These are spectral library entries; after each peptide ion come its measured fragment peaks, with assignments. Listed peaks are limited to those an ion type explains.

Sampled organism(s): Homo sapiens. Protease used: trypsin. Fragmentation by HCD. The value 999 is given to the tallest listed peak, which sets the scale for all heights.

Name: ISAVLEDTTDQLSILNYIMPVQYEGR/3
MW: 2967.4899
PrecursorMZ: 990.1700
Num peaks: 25
136.076 268 imm(Y)
185.164 59 internal VL-CO
201.123 91 b2
213.160 65 internal VL
228.135 72 internal LN
232.139 77 y2
254.150 204 b3-H2O
258.145 96 internal SAV
342.200 73 internal VLE
343.235 60 a4
371.228 302 b4
391.197 76 internal LNY
424.716 88 y7^2
524.248 59 y4
613.353 81 b6
652.299 83 y5
751.378 65 y6
848.425 999 y7
930.493 266 b9
979.463 699 y8
1092.554 445 y9
1173.578 179 b11
1255.609 147 y10
1369.637 155 y11
1482.716 80 y12
Conf.: 99%

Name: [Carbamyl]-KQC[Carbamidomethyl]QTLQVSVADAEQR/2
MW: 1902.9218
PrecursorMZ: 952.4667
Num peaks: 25
133.043 126 imm(C(cam))
144.113 133 a1
172.108 205 b1
175.119 479 y1
283.140 515 b2-NH3
286.151 89 y2-NH3
289.097 368 internal QC[Carbamidomethyl]
300.167 211 b2
303.178 481 y2
372.133 218 internal C[Carbamidomethyl]QT-H2O
390.144 200 internal C[Carbamidomethyl]QT
443.171 257 b3-NH3
460.198 118 b3
503.257 961 y4
618.284 184 y5
689.322 395 y6
788.391 197 y7
875.423 999 y8
974.490 689 y9
1085.525 227 y10-NH3
1102.549 636 y10
1316.681 334 y12
1317.683 355 y12 M+1
1604.771 130 y14
1605.773 224 y14 M+1
Conf.: 99%